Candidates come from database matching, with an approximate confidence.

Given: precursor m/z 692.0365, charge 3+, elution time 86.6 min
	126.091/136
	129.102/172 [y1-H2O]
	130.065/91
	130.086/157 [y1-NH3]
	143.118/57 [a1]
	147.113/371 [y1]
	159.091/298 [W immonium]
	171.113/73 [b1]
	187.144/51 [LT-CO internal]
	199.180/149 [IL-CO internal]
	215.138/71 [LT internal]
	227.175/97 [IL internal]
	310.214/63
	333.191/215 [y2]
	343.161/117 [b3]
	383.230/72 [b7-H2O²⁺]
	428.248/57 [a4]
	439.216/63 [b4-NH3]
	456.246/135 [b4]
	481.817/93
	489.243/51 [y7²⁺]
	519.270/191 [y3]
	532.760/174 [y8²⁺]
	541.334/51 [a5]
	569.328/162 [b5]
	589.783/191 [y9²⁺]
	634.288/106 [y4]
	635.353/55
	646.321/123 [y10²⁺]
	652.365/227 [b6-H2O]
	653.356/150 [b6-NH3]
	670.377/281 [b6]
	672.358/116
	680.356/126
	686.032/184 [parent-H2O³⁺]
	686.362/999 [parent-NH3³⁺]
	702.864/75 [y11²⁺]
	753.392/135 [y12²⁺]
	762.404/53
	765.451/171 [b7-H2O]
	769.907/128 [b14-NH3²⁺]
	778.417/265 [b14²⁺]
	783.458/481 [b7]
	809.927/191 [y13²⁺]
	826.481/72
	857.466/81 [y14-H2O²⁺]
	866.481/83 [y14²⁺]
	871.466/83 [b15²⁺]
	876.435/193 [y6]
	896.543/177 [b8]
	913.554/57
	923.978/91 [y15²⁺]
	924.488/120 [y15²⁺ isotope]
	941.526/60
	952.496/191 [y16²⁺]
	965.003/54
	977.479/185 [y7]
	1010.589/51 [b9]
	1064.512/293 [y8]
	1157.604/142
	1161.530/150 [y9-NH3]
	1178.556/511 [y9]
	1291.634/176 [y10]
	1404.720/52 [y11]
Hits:
1. [Acetyl]-KGDILTLLNSTNKDWWK (99%)
Modified residues: acetylation on the N-terminus | Elemental formula: C95H148N24O28 | Precursor mass error: -0.9 ppm | Share of listed intensity explained: 89% | From protein: Spectrin alpha chain, non-erythrocytic 1 (SPTAN1, Q13813) | Neutral mass: 2073.088 Da | Residues whose order the peaks leave open: N12-K13

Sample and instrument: Organism of origin: Homo sapiens. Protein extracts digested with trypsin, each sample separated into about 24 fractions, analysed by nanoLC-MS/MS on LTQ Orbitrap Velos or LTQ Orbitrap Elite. Protein cleavage by trypsin. Method used for fragmentation: HCD.